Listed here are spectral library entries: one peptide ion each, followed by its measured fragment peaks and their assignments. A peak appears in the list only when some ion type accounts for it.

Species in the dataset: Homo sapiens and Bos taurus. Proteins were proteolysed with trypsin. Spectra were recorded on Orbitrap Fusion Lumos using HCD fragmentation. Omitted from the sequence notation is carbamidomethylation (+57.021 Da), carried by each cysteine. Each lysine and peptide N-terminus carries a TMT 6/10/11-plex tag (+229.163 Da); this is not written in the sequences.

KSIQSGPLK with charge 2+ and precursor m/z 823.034
- 230.170=999 "intact tag"
- 376.275=635 "y1"
- 530.332=153 "b6²⁺"
- 559.433=188 "a1"
- 586.413=191 "y3"
- 587.427=443 "b1"
- 643.434=331 "y4"
- 646.464=140 "a2"
- 674.460=349 "b2"
- 730.466=330 "y5"
- 759.548=196 "a3"
- 787.544=218 "b3"
- 841.499=105 "y6-NH3"
- 858.524=189 "y6"
- 887.608=154 "a4"
- 915.603=378 "b4"
- 971.606=80 "y7"
- 972.613=92 "y7 M+1"
- 974.639=106 "a5"
- 1002.634=182 "b5"
- 1058.639=280 "y8"
- 1059.649=382 "b6"
- 1241.797=134 "a8"
- 1242.799=189 "a8 M+1"
- 1269.793=136 "b8"
Match confidence: 0.99

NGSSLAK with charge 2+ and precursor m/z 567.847
- 230.170=999 "intact tag"
- 316.218=89 "a1"
- 344.213=231 "b1"
- 373.239=57 "a2"
- 376.275=360 "y1"
- 401.234=147 "b2"
- 447.312=342 "y2"
- 460.271=113 "a3"
- 488.266=189 "b3"
- 547.303=137 "a4"
- 557.288=56 "b4-H2O"
- 559.334=121 "p-NH3²⁺"
- 560.397=153 "y3"
- 575.298=364 "b4"
- 647.428=219 "y4"
- 660.387=168 "a5"
- 670.371=64 "b5-H2O"
- 688.382=374 "b5"
- 734.459=109 "y5"
- 759.418=240 "b6"
- 773.466=75 "y6-H2O"
- 791.482=259 "y6"
Match confidence: 0.99

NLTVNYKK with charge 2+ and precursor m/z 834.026
- 230.170=999 "intact tag"
- 344.212=331 "b1"
- 376.275=326 "y1"
- 429.302=104 "a2"
- 457.296=227 "b2"
- 558.344=190 "b3"
- 733.534=97 "y2"
- 771.455=78 "b5"
- 1010.635=127 "y4"
Match confidence: 0.99

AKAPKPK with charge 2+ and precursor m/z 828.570
- 230.170=999 "intact tag"
- 273.212=87 "a1"
- 301.207=74 "b1"
- 376.275=103 "y1"
- 455.316=133 "y2-H2O"
- 473.328=545 "y2"
- 630.470=176 "a2"
- 658.464=295 "b2"
- 701.505=89 "a3"
- 729.501=219 "b3"
- 927.637=257 "y4"
- 998.677=132 "y5"
- 1183.811=136 "b5"
Match confidence: 0.99

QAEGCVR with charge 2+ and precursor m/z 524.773
- 133.043=182 "immonium C(cam)"
- 158.092=329 "y1-NH3"
- 175.118=999 "y1"
- 230.169=840 "intact tag"
- 257.160=160 "y2-NH3"
- 274.187=117 "y2"
- 330.233=318 "a1"
- 358.228=477 "b1"
- 417.191=108 "y3-NH3"
- 429.265=387 "b2"
- 474.212=120 "y4-NH3"
- 491.238=598 "y4"
- 530.312=149 "a3"
- 558.307=516 "b3"
- 615.328=564 "b4"
- 620.281=101 "y5"
- 691.317=544 "y6"
- 747.364=551 "a5"
- 775.358=647 "b5"
Match confidence: 0.99